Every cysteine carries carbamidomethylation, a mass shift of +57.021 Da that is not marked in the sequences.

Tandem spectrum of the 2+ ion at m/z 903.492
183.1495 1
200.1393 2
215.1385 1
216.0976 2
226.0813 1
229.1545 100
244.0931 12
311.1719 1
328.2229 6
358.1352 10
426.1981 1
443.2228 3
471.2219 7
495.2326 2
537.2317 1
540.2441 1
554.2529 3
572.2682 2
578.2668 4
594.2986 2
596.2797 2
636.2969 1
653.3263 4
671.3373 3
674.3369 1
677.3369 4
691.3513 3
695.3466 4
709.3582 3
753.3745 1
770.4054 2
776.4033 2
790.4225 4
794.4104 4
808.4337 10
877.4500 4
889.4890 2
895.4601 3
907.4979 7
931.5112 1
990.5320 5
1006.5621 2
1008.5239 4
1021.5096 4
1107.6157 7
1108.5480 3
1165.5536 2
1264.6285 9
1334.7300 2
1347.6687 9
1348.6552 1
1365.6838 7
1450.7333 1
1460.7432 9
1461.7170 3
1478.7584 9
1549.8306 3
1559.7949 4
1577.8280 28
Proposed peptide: NENITVVGGHSGVTIVPL [confident]
Modified residues: none
Calculated mass: 1804.9683 Da
Share of listed intensity explained: 71%
Cleavages seen: 13 of 17
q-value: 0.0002
Protein match: Malate dehydrogenase (SMACR_08400, A0A8S8ZBS2)
Neutral mass: 1804.969 Da
Termini: one end was not made by the enzyme
Peak identities:
229.1545 y2
328.2229 y3
244.0931 b2
358.1352 b3
471.2219 b4
572.2682 b5
671.3373 b6
770.4054 b7
1021.5096 b10
1108.5480 b11
1165.5536 b12
1264.6285 b13
1365.6838 b14
1478.7584 b15
1577.8280 b16
226.0813 b2-H2O
554.2529 b5-H2O
653.3263 b6-H2O
753.3745 b7-NH3
1347.6687 b14-H2O
1348.6552 b14-NH3
674.3369 b14-H2O^2
1460.7432 b15-H2O
216.0976 a2
443.2228 a4
1549.8306 a16
215.1385 int. IT

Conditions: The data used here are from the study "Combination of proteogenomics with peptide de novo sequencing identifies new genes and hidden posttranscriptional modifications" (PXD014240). Species: Sordaria macrospora. Sample conditions: strain: R19027 (wild type); genotype: wild type; genome: PRJNA391581; material: mycelium; time: 7 days; medium: BMM liquid medium; method: trypsin digestion, pH 8. Proteolysis: trypsin.